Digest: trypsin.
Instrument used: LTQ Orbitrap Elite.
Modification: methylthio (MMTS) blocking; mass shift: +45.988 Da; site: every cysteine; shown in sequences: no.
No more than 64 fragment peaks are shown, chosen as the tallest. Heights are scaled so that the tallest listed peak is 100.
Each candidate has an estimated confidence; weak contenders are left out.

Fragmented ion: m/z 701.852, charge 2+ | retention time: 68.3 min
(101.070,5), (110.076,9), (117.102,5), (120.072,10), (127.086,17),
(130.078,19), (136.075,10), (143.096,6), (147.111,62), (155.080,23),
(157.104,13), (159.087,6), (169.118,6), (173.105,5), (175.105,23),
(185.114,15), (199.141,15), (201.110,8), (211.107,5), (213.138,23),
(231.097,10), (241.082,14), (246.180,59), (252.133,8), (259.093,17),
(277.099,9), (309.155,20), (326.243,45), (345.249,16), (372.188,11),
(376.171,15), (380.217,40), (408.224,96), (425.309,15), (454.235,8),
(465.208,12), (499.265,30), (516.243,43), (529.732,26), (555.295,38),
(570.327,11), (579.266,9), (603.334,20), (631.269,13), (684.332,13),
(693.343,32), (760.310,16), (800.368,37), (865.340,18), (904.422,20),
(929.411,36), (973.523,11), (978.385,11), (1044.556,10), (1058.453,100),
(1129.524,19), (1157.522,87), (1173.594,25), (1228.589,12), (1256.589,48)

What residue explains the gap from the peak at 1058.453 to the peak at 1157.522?
Gap of 99.069 observed, consistent with residue mass 99.068 for valine (V).

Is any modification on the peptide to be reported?
No modifications to list.

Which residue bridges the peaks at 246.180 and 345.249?
A residue mass of 99.068, that of valine (V), matches the observed gap of 99.069.

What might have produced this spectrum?
RQVDWDEEVVK
Confidence: 0.99

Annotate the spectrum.
147.111 → y1 +K
246.180 → y2 +V
345.249 → y3 +V
603.334 → y5 +EE
499.265 → b4
800.368 → b6 +WD
929.411 → b7 +E
465.208 → b7++
1058.453 → b8 +E
529.732 → b8++
1157.522 → b9 +V
579.266 → b9++
1256.589 → b10 +V
1228.589 → y10-H2O
1129.524 → a9
693.343 → precursor-NH3++
231.097 → int(EE-CO)
241.082 → int(EE-H2O)
259.093 → int(EE)
101.070 → imm(Q)

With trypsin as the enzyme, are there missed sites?
Cleavage did not occur after R1; the total is 1.

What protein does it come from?
Inhibitor_I29 domain-containing protein (HPBE_LOCUS19175, A0A183GAU8), residues 49 to 59.